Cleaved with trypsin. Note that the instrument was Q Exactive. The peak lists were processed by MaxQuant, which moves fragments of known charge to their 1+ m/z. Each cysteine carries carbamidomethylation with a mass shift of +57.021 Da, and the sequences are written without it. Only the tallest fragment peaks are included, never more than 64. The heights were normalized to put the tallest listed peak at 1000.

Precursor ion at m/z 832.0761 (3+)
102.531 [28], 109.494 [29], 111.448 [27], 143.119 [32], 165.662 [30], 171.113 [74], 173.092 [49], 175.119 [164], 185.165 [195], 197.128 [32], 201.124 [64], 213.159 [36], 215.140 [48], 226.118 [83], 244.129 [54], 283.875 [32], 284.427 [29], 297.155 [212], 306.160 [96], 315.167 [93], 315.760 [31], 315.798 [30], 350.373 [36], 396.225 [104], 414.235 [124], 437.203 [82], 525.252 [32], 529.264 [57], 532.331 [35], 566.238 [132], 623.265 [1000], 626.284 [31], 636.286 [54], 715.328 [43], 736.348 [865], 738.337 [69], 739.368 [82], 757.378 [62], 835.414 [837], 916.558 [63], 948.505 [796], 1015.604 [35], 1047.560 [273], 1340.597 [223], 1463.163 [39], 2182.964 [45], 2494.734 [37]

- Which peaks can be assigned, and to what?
  y1+ +R = 175.12, y2+ +M = 306.16, y3+ +M = 437.20, y4+ +E = 566.24, y5+ +G = 623.27, y6+ +I = 736.35, y7+ +V = 835.41, y8+ +L = 948.51, y9+ +V = 1047.56, b3+ +AAT = 244.13, b4+ +A = 315.17, b5+ +V = 414.24, b6+ +D = 529.26, b8+ +DI = 757.38, b3-H2O+ = 226.12, b4-H2O+ = 297.16, b5-H2O+ = 396.23, b7-H2O+ = 626.28, b8-H2O+ = 739.37, AV-CO internal = 143.12, AV internal = 171.11, AT internal = 173.09, VL-CO internal = 185.17, IT-H2O internal = 197.13, VL internal = 213.16, IT internal = 215.14

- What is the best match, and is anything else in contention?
  AATAVDDITGDGTTSAVLVIGEMMR [99%]

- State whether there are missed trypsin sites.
  Zero.

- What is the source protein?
  T-complex protein 1, zeta subunit, putative (Tb11.02.0750, Q386I7), residues 82 to 106.

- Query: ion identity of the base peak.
  m/z 623.265, ion y5+, the last 5 residues (GEMMR), charge 1+.

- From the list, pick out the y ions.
  y1, y2, y3, y4, y5, y6, y7, y8 and y9.